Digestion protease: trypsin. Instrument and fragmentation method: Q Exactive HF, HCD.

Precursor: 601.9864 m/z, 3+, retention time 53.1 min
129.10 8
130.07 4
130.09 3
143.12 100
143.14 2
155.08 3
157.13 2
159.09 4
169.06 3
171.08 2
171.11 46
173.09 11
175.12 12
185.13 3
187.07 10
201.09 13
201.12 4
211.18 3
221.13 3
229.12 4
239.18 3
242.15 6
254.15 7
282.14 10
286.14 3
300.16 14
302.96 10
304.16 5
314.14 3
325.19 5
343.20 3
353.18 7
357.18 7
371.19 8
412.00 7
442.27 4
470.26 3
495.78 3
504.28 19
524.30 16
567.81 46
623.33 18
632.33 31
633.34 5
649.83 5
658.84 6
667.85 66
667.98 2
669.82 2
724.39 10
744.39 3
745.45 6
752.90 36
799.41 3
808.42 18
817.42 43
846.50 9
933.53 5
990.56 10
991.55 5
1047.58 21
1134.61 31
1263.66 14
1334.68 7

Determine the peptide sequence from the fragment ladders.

The precursor ion at m/z 601.9864 carries charge 3+, so its neutral mass is 1802.937 Da.

y ions: C-terminus first, starting mass water plus a proton (19.018):
y1 175.12: +156.10 = R
y2 304.16: +129.04 = E
y4 504.28: +200.12 = maybe L/I + S, or T + V; order not shown
y6 745.45: +241.17 = maybe K + L/I; order not shown
y7 846.50: +101.05 = T
y8 933.53: +87.03 = S
y9 990.56: +57.03 = G
y10 1047.58: +57.02 = G
y11 1134.61: +87.03 = S
y12 1263.66: +129.05 = E
y13 1334.68: +71.02 = A
From the last y ion up to MH+: 469.26 = a stretch of undetermined residues

Reading from the N-terminal end, the b series starts at a proton (1.007):
b2 171.11: +170.10 = maybe A + V, or G + L/I; order not shown
b3 300.16: +129.05 = E
b4 357.18: +57.02 = G
b5 470.26: +113.08 = L/I

Result: (170.10 Da)EGLAESGGST(241.17 Da)(200.12 Da)ER, incomplete where a mass is shown. L stands for leucine or isoleucine, which have the same mass.

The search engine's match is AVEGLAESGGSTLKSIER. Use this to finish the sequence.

170.10: AV, 170.106 by calculation
241.17: LK, 241.179 by calculation
200.12: SI, 200.116 by calculation
Its calculated mass is 1802.937 Da, and the precursor gives 1802.937.

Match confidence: 99%
Matched peaks: a2 = 143.12, int(LA-28) = 157.13, int(EG-18) = 169.06, b2 = 171.11, int(AE-28) = 173.09, y1 = 175.12, int(LA) = 185.13, int(EG) = 187.07, int(AE) = 201.09, int(SI) = 201.12, int(VE) = 229.12, int(GLA) = 242.15, b3-18 = 282.14, int(VEG) = 286.14, b3 = 300.16, y2 = 304.16, b4 = 357.18, int(EGLA) = 371.19, a5 = 442.27, b5 = 470.26, y9^2 = 495.78, y4 = 504.28, y10^2 = 524.30, y11^2 = 567.81, y12-18^2 = 623.33, y12^2 = 632.33, y13-18^2 = 658.84, y13^2 = 667.85, y14^2 = 724.39, y15-17^2 = 744.39, y6 = 745.45, y15^2 = 752.90, y16-18^2 = 808.42, y16^2 = 817.42, y7 = 846.50, y8 = 933.53, y9 = 990.56, y10 = 1047.58, y11 = 1134.61, y12 = 1263.66, y13 = 1334.68